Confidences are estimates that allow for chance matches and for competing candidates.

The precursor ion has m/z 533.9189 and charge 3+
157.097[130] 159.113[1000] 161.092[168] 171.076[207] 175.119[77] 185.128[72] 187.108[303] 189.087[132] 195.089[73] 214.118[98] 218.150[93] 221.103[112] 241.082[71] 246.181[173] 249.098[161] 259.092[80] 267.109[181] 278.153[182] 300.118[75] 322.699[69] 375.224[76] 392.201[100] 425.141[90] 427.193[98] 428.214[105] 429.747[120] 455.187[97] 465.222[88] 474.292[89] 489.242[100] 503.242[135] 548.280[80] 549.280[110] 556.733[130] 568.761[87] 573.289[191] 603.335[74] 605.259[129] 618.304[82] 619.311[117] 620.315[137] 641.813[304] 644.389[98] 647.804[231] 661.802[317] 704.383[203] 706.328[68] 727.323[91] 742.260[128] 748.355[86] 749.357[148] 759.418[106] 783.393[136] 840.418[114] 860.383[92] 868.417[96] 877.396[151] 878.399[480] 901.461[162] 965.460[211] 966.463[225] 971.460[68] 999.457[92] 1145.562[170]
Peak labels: y2 278.153; y5 644.389; y5++ 322.699; y6 759.418; y7++ 429.747; y10 1145.562; y10++ 573.289; y11++ 641.813; y11+++ 428.214; b2 189.087; b4 455.187; b7 742.260; b10++ 556.733; b11++ 605.259; b12++ 661.802; b13++ 727.323; b2-H2O 171.076; b3-H2O 300.118; a2 161.092; a4 427.193; HGDD internal 425.141
ID: STEHGDDVDRPIMK (prob. 99%)
Mods: none
Calculated mass: 1598.7359 Da
Precursor mass error: -0.6 ppm
Protein: Arginine--tRNA ligase (argS, Q5LQI6)
Organism: Ruegeria pomeroyi
Probably mixed in: VGGM[Oxidation]TEVEVK (2+), giving b2 157.097; b3 214.118; y2 246.181; y3 375.224; y4 474.292; y5 603.335; y6 704.383; y9 965.460

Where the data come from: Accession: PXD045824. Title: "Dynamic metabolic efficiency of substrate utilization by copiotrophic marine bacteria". The study's record names Alteromonas macleodii and Ruegeria pomeroyi DSS-3. The sample: strain: DSS-3; material: cells; medium: glucose + acetate. Enzyme used for proteolysis: trypsin. Instrument | Orbitrap Fusion.